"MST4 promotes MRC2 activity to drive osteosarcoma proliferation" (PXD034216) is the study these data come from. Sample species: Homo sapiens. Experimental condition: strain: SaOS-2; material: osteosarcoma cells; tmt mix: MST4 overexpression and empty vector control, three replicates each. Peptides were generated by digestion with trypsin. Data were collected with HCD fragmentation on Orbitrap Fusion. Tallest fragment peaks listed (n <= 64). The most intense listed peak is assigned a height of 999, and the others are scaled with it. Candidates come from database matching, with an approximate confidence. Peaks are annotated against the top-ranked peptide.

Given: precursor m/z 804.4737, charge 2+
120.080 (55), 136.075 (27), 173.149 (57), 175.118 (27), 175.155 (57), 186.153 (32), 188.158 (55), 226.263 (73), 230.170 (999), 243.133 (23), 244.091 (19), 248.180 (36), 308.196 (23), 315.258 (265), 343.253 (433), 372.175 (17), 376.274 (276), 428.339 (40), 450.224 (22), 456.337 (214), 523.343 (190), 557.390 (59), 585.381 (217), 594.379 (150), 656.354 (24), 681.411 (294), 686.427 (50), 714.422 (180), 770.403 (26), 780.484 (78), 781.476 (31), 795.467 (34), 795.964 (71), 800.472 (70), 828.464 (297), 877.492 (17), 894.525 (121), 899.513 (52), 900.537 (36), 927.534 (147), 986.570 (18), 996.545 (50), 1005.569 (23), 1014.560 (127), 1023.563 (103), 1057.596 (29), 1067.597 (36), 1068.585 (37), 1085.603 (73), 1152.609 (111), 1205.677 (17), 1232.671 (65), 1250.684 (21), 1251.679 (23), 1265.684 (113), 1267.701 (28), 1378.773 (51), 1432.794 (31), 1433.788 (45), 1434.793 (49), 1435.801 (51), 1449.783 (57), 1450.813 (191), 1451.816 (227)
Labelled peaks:
376.27,y1 +K(+229.16)
523.34,y2 +F
594.38,y3 +A
681.41,y4 +S
780.48,y5 +V
894.53,y6 +N
1023.56,y7 +E
1152.61,y8 +E
1265.68,y9 +L
343.25,b1 +(+229.16)-L
456.34,b2 +L
585.38,b3 +E
714.42,b4 +E
828.46,b5 +N
927.53,b6 +V
1014.56,b7 +S
1085.60,b8 +A
1232.67,b9 +F
877.49,y6-NH3
996.55,b7-H2O
1067.60,b8-H2O
315.26,a1
428.34,a2
557.39,a3
686.43,a4
800.47,a5
986.57,a7
795.47,precursor-H2O++
795.96,precursor-NH3++
243.13,LE internal
244.09,EN internal
372.18,LEE internal
120.08,immonium F
230.17,intact tag
ID: (+229.16)-LLEENVSAFK(+229.16)
Confidence in the match: 0.99
Modifications: a TMT 6/10/11-plex tag on the N-terminus and a TMT 6/10/11-plex tag on K10
Formula: C68[13C]8H124N14[15N]2O21
Theoretical neutral mass: 1606.9336 Da
Explained intensity: 77%
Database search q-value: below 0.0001
Observed mass: 1606.933 Da
Order not shown by the fragments: none